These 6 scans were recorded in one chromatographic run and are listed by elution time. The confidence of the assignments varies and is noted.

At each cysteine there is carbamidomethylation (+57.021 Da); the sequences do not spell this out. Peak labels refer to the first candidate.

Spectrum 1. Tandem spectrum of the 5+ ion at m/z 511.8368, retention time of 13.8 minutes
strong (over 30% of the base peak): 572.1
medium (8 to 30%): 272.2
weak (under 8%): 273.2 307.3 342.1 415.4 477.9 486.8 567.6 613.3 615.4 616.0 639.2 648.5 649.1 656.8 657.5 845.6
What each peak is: y2 at 272.2, y5 at 613.3, b12++ at 656.8, b16+++ at 615.4
Peptide call: HSNQKPSETSTDEHQHVPEDPR
Conf.: 60%

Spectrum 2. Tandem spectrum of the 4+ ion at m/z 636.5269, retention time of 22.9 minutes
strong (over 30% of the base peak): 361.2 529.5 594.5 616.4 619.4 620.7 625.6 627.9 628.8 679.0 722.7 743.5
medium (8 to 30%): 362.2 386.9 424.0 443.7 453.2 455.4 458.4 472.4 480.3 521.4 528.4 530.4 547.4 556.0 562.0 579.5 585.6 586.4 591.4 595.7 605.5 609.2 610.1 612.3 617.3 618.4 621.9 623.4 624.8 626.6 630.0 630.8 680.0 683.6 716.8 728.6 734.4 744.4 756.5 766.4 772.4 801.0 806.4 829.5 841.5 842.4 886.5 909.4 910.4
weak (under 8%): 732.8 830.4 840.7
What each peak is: y2 at 361.2, y7 at 842.4, y12++ at 679.0, y13++ at 743.5, y14++ at 801.0, y15++ at 829.5, b6 at 772.4, b6++ at 386.9, b8++ at 472.4, b10++ at 594.5, y9++ or b9++ at 529.5, b7 or y16++ at 886.5, y2 iso1 at 362.2
Peptide call: M(+15.99)ERPLENGDESPDSQGHATDWR
Conf.: 99%
Mods: oxidation on M1 | Bonds covered: 7 of 21

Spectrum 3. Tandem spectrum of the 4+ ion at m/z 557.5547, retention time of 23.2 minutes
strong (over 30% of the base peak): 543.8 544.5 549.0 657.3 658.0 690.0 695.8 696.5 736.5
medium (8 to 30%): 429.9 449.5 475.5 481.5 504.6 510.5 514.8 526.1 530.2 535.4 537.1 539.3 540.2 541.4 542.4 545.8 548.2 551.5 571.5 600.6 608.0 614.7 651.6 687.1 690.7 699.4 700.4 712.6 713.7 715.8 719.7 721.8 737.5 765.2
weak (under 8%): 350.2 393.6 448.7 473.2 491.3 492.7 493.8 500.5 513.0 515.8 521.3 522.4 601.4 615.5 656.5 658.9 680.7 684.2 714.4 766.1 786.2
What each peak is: y10++ at 543.8, y11++ at 600.6, y12++ at 657.3, y14++ at 765.2, y19+++ at 695.8, b5 at 473.2, b7 at 699.4, b10++ at 514.8, b11++ at 571.5
Peptide call: AADKSPESQNLIDGTKKPSLK
Conf.: 99%
Mods: none | Bonds covered: 6 of 20

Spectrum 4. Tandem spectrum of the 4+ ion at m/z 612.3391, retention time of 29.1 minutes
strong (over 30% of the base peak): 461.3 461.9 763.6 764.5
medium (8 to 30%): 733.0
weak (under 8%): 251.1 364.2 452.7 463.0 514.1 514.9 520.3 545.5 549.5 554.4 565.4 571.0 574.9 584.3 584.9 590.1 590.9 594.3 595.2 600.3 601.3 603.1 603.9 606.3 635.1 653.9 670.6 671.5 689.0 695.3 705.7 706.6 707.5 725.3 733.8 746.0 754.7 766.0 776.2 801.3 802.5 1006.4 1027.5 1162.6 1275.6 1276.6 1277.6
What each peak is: y8++ at 461.3, y11++ at 590.1, y19+++ at 695.3, y20+++ at 733.0, b2 at 251.1, b4 at 520.3, b10++ at 571.0, b11++ at 635.1, b12++ at 670.6, b14++ at 763.6
Peptide call: IHLRPPSPEIQAADPPTPRPTR
Conf.: 90%
Mods: none | Bonds covered: 7 of 21

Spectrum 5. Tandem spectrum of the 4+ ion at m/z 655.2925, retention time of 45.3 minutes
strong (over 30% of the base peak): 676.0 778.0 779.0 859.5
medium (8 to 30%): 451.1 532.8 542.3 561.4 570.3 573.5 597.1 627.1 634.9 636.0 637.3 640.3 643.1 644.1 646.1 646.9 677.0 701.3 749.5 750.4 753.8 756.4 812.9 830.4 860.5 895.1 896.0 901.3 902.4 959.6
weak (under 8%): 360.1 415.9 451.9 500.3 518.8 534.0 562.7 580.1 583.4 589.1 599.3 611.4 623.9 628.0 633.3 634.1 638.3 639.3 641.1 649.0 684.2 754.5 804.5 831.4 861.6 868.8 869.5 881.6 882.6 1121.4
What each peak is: y10++ at 676.0, y11++ at 749.5, y12++ at 778.0, y13++ at 859.5, y13+++ at 573.5, y14++ at 895.1, y14+++ at 597.1, y15++ at 959.6, y15+++ at 640.3, y18+++ at 753.8, b4 at 360.1, b6 at 570.3, b7 at 701.3, b8 at 830.4, b9 at 901.3, b11 at 1121.4, b11++ at 561.4, b12++ at 634.9, a6 at 542.3, b8 iso1 at 831.4, b9 iso1 at 902.4
Peptide call: AGCAPLMEAYGFPWPEM(+15.99)LHCHK
Conf.: 90%
Mods: oxidation on M17 | Bonds covered: 8 of 21

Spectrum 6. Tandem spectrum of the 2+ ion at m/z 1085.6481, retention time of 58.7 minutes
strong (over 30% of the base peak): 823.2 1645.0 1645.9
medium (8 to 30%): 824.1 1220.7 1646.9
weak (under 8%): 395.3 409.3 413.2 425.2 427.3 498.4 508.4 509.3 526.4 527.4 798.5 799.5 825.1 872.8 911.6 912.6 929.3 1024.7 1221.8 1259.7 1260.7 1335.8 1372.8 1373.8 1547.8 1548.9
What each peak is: y8 at 798.5, y9 at 911.6, y12 at 1220.7, y16 at 1645.0, y16++ at 823.2, y17++ at 872.8, b4 at 427.3, b5 at 526.4, b12 at 1259.7, b13 at 1372.8, b4-H2O at 409.3, b5-H2O at 508.4, b5-H2O iso1 at 509.3, b5 iso1 at 527.4, y8 iso1 at 799.5, y9 iso1 at 912.6, y12 iso1 at 1221.8, b12 iso1 at 1260.7, b13 iso1 at 1373.8, y16 iso1 at 1645.9
Peptide call: LTVLVPPDDPVILGGPVISLR
Conf.: 90%
Mods: none | Bonds covered: 5 of 20

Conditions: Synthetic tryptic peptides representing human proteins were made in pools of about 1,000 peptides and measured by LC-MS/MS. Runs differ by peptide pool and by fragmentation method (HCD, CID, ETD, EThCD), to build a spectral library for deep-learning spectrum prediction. The sample: run type: standard; material: synthetic tryptic peptide pool. The instrument was Orbitrap Fusion ETD, and the fragmentation method was CID. Fragment tolerance: 0.5 m/z. Source: synthetic peptides.